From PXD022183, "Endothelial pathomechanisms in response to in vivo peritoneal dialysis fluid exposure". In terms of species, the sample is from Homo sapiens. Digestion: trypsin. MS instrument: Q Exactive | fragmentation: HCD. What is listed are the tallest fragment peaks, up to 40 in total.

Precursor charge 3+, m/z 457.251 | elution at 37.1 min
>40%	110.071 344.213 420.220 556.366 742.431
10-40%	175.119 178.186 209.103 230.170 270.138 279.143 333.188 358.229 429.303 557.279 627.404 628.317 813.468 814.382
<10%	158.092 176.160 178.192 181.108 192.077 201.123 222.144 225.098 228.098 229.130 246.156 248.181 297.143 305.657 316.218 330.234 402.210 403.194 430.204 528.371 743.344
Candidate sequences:
* [+229.1629]-NLVAN[+0.9840]AHSSAR (0.99)
Share of listed intensity explained: 86%
Bonds covered: 9 of 10
Observed mass: 1368.731 Da
Stretches of unproven order: L2-V3
Annotation: 110.071 [H immonium]; 158.092 [y1-NH3]; 175.119 [y1]; 181.108 [int. AH-CO]; 209.103 [int. AH]; 225.098 [int. HS]; 229.130 [y2-NH3]; 230.170 [tag ion]; 246.156 [y2]; 270.138 [y5-H2O^2+]; 279.143 [y5^2+]; 305.657 [y6-H2O^2+]; 316.218 [a1]; 333.188 [y3]; 344.213 [b1]; 402.210 [y4-H2O]; 403.194 [y4-NH3]; 420.220 [y4]; 429.303 [a2]; 528.371 [a3]; 556.366 [b3]; 557.279 [y5]; 627.404 [b4]; 628.317 [y6]; 742.431 [b5]; 743.344 [y7]; 813.468 [b6]; 814.382 [y8]